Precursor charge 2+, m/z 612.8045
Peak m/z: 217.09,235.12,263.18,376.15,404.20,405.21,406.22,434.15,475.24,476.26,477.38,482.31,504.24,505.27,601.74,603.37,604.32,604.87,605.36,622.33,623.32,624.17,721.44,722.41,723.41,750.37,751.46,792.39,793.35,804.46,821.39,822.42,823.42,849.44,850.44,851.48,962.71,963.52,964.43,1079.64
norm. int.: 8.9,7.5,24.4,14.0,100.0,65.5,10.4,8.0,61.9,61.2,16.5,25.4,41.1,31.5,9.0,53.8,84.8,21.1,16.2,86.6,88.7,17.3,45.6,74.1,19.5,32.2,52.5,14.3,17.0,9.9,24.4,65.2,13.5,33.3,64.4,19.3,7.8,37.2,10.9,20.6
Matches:
#1 FDIGAVFAPC(+57.02)K, 99%
PTMs: carbamidomethylation on C10 | Molecular formula: C57H85N13O15S | Matched intensity: 39% | Bonds covered: 7 of 10 | Source protein: Uncharacterized protein (AB1Y20_012483, A0AB34ILI4) | Position in protein: 73-83 | Protein's organism: Prymnesium parvum
Matched peaks: 404.20 -> y3, 475.24 -> y4, 622.33 -> y5, 721.44 -> y6, 792.39 -> y7, 849.44 -> y8, 962.71 -> y9, 263.18 -> b2, 376.15 -> b3, 504.24 -> b5, 603.37 -> b6, 750.37 -> b7, 821.39 -> b8, 235.12 -> a2

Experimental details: Biological source: Prymnesium parvum. Conditions of this sample: strain: 12B1; material: lyophilized cell pellet; extract: tryptic peptides (urea/SDS lysate). Proteolytic enzyme: trypsin. Fragmentation by CID; spectra measured on Orbitrap Fusion. Expect fragment mass errors of up to 0.5 m/z.